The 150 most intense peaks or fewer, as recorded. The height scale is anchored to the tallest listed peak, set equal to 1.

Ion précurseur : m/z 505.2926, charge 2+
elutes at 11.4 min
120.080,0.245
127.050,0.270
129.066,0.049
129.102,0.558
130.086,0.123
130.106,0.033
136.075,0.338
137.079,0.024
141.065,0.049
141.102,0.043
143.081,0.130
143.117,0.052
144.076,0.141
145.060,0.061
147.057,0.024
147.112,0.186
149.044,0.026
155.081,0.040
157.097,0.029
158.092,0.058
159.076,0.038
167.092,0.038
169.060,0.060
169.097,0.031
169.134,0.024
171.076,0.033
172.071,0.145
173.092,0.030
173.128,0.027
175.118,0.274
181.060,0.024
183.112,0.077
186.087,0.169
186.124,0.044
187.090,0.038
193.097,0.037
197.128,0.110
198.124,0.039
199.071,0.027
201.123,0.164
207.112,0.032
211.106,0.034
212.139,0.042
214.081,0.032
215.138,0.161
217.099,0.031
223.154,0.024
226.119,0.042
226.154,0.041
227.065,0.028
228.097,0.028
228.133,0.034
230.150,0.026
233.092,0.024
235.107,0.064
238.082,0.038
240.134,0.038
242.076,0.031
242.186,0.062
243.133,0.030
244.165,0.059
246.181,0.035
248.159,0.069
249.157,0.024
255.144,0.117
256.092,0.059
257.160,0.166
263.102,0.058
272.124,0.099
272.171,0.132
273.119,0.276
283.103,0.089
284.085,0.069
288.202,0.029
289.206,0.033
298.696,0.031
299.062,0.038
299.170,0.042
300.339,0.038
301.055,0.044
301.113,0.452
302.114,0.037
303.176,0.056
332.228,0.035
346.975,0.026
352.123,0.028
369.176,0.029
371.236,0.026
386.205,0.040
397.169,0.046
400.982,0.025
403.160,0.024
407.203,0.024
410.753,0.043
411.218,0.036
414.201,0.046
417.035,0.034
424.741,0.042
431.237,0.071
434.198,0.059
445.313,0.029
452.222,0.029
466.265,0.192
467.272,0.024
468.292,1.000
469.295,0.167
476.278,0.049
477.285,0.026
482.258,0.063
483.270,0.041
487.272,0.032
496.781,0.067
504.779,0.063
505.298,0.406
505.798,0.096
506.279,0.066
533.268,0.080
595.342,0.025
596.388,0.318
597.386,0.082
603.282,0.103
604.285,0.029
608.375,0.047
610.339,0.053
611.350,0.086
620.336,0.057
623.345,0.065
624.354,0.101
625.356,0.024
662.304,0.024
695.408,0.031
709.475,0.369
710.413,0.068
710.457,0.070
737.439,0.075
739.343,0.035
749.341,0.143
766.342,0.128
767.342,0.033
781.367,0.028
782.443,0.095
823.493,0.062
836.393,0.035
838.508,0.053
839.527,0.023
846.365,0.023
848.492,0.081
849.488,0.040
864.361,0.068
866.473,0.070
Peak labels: 175.118 -> y1 +R | 272.171 -> y2 +P | 371.236 -> y3 +V | 468.292 -> y4 +P | 596.388 -> y5 +K | 298.696 -> y5²⁺ | 709.475 -> y6 +L | 838.508 -> y7 +E | 172.071 -> b1 +(+57.02)-N | 301.113 -> b2 +E | 414.201 -> b3 +L | 158.092 -> y1-NH3 | 255.144 -> y2-NH3 | 410.753 -> y7-H2O²⁺ | 283.103 -> b2-H2O | 284.085 -> b2-NH3 | 397.169 -> b3-NH3 | 144.076 -> a1 | 273.119 -> a2 | 386.205 -> a3 | 496.781 -> precursor-NH3²⁺ | 302.114 -> b2+i | 469.295 -> y4+i | 597.386 -> y5+i
Peptide: (+57.02)-NELKPVPR
Match confidence: leaning
Measured neutral mass: 1008.571 Da

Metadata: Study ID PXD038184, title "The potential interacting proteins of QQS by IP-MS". Sample organism: Arabidopsis thaliana. Recorded for this sample: material: anthers; time: flower stage 12-15; extract: immunoprecipitate. Protease: trypsin. Instrument: LTQ (fragmentation by HCD).